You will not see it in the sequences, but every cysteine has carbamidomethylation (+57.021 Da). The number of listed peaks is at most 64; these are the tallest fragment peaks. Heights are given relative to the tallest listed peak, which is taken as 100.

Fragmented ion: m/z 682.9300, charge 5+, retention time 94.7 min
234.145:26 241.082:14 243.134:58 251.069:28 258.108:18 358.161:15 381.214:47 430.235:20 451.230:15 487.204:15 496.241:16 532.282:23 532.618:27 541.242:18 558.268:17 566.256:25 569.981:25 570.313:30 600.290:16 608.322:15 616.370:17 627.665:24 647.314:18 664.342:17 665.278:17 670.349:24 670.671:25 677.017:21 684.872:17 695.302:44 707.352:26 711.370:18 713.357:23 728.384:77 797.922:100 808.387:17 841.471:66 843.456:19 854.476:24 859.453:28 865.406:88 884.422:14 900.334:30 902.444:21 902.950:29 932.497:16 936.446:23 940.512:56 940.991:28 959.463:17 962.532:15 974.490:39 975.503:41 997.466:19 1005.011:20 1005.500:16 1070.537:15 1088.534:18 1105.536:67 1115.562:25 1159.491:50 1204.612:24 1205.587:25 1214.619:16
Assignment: LEQWEKDDDIEEGDLPEHKRPSAPVDFSK via the M+1 peak (prob. 90%)
Mods: none
Elemental formula: C149H225N39O53
Monoisotopic mass: 3408.6110 Da
Explained intensity: 29%
Source protein: LRP chaperone MESD (MESD, Q14696)
Species: Homo sapiens
Peak assignments: 234.145 (y2), 243.134 (b2), 358.161 (internal DIE), 381.214 (y3), 487.204 (internal DIEE), 496.241 (y4), 532.282 (y14^3), 532.618 (y14^3 isotope), 569.981 (y15^3), 570.313 (y15^3 isotope), 608.322 (y16^3), 670.349 (y18^3), 684.872 (y12^2), 713.357 (y19^3), 797.922 (y14^2), 1005.011 (y18^2), 1159.491 (b9)

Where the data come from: This one is from Homo sapiens. Recorded for this sample: material: colon mucosa biopsy (sigmoid); clinical group: ulcerative colitis (non-inflamed tissue); method: nanoLC C18, Q Exactive Plus, positive DDA, label-free. Precursor fragmentation: HCD.